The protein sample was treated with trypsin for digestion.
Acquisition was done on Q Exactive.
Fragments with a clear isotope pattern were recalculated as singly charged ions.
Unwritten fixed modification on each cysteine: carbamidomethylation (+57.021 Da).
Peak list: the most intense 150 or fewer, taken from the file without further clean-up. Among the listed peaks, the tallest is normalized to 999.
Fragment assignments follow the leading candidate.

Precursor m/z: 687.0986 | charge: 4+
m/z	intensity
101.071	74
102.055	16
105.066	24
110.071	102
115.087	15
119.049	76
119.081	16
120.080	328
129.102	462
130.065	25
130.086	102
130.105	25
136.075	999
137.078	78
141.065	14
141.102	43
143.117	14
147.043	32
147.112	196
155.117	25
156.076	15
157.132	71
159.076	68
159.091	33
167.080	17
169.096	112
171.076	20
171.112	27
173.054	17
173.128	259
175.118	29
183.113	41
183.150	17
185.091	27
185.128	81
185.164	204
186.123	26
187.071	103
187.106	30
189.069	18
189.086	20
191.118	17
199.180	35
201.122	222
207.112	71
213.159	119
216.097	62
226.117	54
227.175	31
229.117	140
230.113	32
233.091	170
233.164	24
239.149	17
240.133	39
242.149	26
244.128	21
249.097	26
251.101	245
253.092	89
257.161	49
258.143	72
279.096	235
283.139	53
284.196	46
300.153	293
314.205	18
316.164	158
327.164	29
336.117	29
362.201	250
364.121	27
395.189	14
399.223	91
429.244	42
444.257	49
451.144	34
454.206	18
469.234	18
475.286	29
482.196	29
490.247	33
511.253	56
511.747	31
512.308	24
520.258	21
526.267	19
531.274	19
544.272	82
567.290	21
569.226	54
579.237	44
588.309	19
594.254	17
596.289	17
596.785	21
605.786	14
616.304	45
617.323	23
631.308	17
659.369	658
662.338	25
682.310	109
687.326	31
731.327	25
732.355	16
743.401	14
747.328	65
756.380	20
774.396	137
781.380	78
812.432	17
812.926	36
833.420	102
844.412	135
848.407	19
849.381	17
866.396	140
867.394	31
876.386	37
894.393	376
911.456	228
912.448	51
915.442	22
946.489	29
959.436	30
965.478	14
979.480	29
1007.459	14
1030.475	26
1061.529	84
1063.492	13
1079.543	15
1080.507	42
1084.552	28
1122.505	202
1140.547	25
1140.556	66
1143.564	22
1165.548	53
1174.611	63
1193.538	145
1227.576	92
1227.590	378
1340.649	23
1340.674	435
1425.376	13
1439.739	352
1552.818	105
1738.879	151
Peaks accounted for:
y1: 147.112
y3: 362.201
y4: 475.286
y6: 659.369
y7: 774.396
y8: 911.456
y9++: 520.258
y10: 1140.556
y11: 1227.590
y12: 1340.674
y13: 1439.739
y14: 1552.818
y15++: 812.432
y16: 1738.879
b2: 279.096
b3: 336.117
b4: 451.144
b5: 579.237
b7: 747.328
b8: 894.393
b10: 1122.505
b11: 1193.538
y1-H2O: 129.102
y1-NH3: 130.086
y2-H2O: 257.161
y2-NH3: 258.143
y7-H2O: 756.380
y9-H2O++: 511.253
y9-NH3++: 511.747
y11-NH3++: 605.786
b8-H2O: 876.386
a2: 251.101
a8: 866.396
a11: 1165.548
int. PA-CO: 141.102
int. AL-CO: 157.132
int. DA-CO: 159.076
int. PS-H2O: 167.080
int. PA: 169.096
int. ST-H2O: 171.076
int. DG: 173.054
int. LS-CO: 173.128
int. LS-H2O: 183.113
int. PS: 185.091
int. AL: 185.128
int. LV-CO: 185.164
int. DA: 187.071
int. ST: 189.086
int. LS: 201.122
int. LV: 213.159
int. SQ: 216.097
int. ID: 229.117
int. TQ: 230.113
int. DK: 244.128
int. HD: 253.092
int. ALV: 284.196
int. IDA: 300.153
int. PAF: 316.164
int. DALV: 399.223
int. PAFI: 429.244
int. KPAF: 444.257
int. TQHD: 482.196
int. PAFID: 544.272
immonium Q: 101.071
immonium H: 110.071
immonium F: 120.080
immonium Y: 136.075
y1-H2O M+1: 130.105
immonium Y M+1: 137.078
a8 M+1: 867.394
Putative peptide: YDGDKPAFIDALVLSTQHDPSISQK 99%
Modifications: none
Elemental formula: C122H189N31O41
Share of listed intensity explained: 78%
Bond coverage: 20 of 24
Order not fixed by the main ion series: Y1-D2, P6-A7, P20-S21, S23-Q24